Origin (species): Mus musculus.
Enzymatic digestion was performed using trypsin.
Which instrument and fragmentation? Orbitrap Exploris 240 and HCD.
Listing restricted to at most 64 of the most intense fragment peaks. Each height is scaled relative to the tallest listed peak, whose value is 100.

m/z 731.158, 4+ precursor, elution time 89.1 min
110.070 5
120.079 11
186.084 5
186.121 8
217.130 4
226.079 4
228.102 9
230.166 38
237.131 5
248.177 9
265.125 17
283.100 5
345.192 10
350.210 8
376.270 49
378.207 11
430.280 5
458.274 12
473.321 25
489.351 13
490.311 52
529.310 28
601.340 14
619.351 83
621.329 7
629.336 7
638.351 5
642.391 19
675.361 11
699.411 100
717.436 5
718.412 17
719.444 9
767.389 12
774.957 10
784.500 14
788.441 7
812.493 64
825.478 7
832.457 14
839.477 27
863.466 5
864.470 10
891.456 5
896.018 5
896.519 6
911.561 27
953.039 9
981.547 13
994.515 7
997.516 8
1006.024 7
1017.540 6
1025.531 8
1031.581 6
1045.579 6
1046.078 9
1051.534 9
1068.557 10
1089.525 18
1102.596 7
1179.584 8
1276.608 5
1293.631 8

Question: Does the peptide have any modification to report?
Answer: Yes, record a TMT 6/10/11-plex tag on the N-terminus and a TMT 6/10/11-plex tag on K23.

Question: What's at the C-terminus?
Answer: K, that is, lysine.

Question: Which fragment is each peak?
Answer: 376.27 y1+ | 490.31 y2+ | 619.35 y3+ | 718.41 y4+ | 832.46 y5+ | 1017.54 y7+ | 1006.02 y16++ | 345.19 b1+ | 458.27 b2+ | 529.31 b3+ | 642.39 b4+ | 699.41 b5+ | 812.49 b6+ | 911.56 b7+ | 774.96 b13++ | 839.48 b14++ | 896.02 b15++ | 953.04 b16++ | 981.55 b17++ | 1045.58 b18++ | 1102.60 b19++ | 601.34 y3-H2O+ | 997.52 y16-NH3++ | 430.28 a2+ | 784.50 a6+ | 186.08 internal-GQ | 638.35 internal-PGDRLV | 230.17 tag ion | 896.52 b15++ isotope | 1046.08 b18++ isotope

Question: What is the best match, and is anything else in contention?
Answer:
- (+229.16)-DLALGLVPGDRLVEINGQNVENK(+229.16) (confidence 99%)

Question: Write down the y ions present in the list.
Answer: y1, y2, y3, y4, y5, y7 and y16.

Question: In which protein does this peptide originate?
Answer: Unconventional myosin-XVIIIa (Myo18a, Q9JMH9), residues 265 to 287.

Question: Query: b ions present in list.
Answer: b1, b2, b3, b4, b5, b6, b7, b13, b14, b15, b16, b17, b18 and b19.